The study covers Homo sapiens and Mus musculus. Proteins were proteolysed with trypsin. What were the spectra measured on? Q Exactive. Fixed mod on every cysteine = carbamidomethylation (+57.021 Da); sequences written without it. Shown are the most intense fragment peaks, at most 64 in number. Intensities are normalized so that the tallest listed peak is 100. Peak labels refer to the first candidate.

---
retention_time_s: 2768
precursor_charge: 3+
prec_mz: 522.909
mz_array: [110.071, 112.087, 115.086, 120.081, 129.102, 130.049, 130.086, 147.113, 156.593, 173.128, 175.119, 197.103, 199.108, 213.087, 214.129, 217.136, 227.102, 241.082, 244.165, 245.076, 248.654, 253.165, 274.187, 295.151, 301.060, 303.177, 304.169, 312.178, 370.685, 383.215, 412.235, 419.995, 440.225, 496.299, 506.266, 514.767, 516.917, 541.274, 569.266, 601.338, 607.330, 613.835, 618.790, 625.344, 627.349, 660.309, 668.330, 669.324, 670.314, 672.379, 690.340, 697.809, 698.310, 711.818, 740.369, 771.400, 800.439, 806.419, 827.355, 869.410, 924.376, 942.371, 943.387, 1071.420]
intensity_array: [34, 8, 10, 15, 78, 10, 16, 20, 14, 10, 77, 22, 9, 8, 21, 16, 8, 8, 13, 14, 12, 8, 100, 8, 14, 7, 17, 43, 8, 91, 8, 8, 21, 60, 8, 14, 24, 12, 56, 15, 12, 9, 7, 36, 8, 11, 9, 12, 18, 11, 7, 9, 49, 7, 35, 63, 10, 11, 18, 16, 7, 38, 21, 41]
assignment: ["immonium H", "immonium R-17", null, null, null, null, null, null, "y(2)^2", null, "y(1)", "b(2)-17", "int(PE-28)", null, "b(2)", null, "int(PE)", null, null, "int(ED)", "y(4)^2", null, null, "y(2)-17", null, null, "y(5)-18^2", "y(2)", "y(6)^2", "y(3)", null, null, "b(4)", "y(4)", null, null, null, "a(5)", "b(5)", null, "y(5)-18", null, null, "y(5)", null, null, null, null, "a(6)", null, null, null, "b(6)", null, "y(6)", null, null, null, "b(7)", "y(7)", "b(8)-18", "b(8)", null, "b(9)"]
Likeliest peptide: GRPEEEEDELAHR 99%
Monoisotopic mass: 1565.7070 Da | Bonds covered: 10 of 12 | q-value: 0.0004 | Source protein: Oxygen-dependent coproporphyrinogen-III oxidase, mitochondrial (CPOX, P36551) | Location: 114-126 | Measured neutral mass: 1565.705 Da